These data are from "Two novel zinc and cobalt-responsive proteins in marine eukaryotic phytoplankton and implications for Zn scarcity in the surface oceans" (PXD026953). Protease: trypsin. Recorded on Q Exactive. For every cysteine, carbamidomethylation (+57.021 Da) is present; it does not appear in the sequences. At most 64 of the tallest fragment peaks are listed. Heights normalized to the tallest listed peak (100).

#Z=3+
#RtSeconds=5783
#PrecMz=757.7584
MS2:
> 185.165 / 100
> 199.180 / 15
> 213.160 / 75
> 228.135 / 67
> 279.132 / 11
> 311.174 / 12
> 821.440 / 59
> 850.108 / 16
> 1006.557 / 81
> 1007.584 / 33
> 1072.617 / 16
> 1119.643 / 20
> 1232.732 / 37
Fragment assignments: 185.165 (a2), 213.160 (b2), 821.440 (y7), 1006.557 (y9), 1119.643 (y10), 1232.732 (y11)
First choice: VLLANNDGEILIGKPYLDSVK (confidence 90%)
Mods: none
Molecular formula: C103H171N25O32
Share of listed intensity explained: 69%
Bond coverage: 5 of 20
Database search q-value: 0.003
Protein match: Large ribosomal subunit protein bL21c (rpl21, A0T0V6)
Location: 39-59
Measured neutral mass: 2270.253 Da
Order not fixed by the main ion series: V1-L2, L3-I10, G13-K14, P15-K21